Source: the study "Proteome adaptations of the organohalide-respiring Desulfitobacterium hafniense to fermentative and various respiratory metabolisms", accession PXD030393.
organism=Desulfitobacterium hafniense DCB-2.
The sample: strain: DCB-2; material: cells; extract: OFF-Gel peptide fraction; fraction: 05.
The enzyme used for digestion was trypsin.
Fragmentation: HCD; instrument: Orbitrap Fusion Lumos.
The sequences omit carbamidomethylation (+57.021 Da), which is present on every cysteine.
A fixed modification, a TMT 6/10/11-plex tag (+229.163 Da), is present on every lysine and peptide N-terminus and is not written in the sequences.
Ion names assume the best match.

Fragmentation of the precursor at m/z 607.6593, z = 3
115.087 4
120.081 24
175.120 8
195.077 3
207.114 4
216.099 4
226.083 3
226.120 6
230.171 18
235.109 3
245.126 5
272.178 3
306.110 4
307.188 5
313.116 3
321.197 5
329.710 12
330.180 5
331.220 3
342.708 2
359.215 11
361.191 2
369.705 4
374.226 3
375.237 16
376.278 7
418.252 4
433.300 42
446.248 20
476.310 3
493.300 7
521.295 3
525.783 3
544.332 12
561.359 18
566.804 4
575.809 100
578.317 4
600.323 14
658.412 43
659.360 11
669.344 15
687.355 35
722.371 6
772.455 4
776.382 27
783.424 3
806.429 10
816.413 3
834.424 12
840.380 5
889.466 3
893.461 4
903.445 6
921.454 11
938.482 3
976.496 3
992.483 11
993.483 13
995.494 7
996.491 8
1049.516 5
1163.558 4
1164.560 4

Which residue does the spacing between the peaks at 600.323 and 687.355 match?
The distance between the peaks is 87.032, which fits the residue mass of serine (S), 87.032.

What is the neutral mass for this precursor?
Computed: 1819.956 Da. Method: (m/z − 1.00728) × 3.

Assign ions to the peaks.
376.278,y1
433.300,y2
561.359,y3
658.412,y4
329.710,y4^2
772.455,y5
359.215,b1
446.248,b2
600.323,b4
687.355,b5
834.424,b6
921.454,b7
1049.516,b8
1163.558,b9
544.332,y3-17
321.197,y4-17^2
669.344,b5-18
816.413,b6-18
903.445,b7-18
331.220,a1
418.252,a2
659.360,a5
806.429,a6
893.461,a7
207.114,int. SF-28
216.099,int. SQ
226.120,int. PQ
235.109,int. SF
120.081,immonium F
230.171,tag ion
1164.560,b9 M+1

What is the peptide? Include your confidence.
#1 ESPGSFSQNPQGK | 99%
Likely interfering peptide: GSFGM(ox)DISR, 2+, precursor 607.81. Ions: y1 175.120, b2 374.226, y3 375.237, b3 521.295, b4 578.317, b6 840.380